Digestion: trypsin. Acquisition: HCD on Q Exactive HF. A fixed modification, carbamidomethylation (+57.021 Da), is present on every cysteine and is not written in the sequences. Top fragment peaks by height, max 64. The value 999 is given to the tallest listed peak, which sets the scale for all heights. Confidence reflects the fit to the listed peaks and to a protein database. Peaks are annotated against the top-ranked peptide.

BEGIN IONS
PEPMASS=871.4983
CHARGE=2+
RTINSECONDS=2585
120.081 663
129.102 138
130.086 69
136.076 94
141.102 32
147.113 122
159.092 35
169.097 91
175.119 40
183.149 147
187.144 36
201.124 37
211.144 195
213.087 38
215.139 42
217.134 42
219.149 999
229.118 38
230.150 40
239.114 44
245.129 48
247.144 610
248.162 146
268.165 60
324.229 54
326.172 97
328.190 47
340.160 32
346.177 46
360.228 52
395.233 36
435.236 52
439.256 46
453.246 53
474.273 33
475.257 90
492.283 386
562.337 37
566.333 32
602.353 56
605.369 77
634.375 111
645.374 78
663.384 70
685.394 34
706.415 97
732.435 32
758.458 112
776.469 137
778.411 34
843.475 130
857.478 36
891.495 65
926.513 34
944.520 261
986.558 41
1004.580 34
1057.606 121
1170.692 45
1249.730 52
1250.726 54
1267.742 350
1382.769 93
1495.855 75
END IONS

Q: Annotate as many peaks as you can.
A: 147.113 [y1 +K], 248.162 [y2 +T], 395.233 [y3 +F], 492.283 [y4 +P], 605.369 [y5 +L], 706.415 [y6 +T], 843.475 [y7 +H], 944.520 [y8 +T], 1057.606 [y9 +I], 1170.692 [y10 +L], 1267.742 [y11 +P], 634.375 [y11++], 1382.769 [y12 +D], 1495.855 [y13 +L], 247.144 [b2 +FV], 360.228 [b3 +L], 475.257 [b4 +D], 685.394 [b6 +PL], 1250.726 [b11], 129.102 [y1-H2O], 130.086 [y1-NH3], 230.150 [y2-H2O], 474.273 [y4-H2O], 926.513 [y8-H2O], 1249.730 [y11-H2O], 219.149 [a2], 183.149 [int. PL-CO], 187.144 [int. IT-CO], 201.124 [int. LD-CO], 211.144 [int. PL], 213.087 [int. DP], 215.139 [int. IT], 217.134 [int. PF-CO], 229.118 [int. LD], 239.114 [int. TH], 245.129 [int. PF], 324.229 [int. PLI], 326.172 [int. LDP], 328.190 [int. VLD], 340.160 [int. THT], 346.177 [int. PFT], 439.256 [int. LDPL], 453.246 [int. ITHT], 562.337 [int. PLITH], 663.384 [int. PLITHT], 120.081 [imm(F)]

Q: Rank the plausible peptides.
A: FVLDPLITHTLPFTK (prob. 0.99)

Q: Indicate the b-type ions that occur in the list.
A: b2, b3, b4, b6 and b11.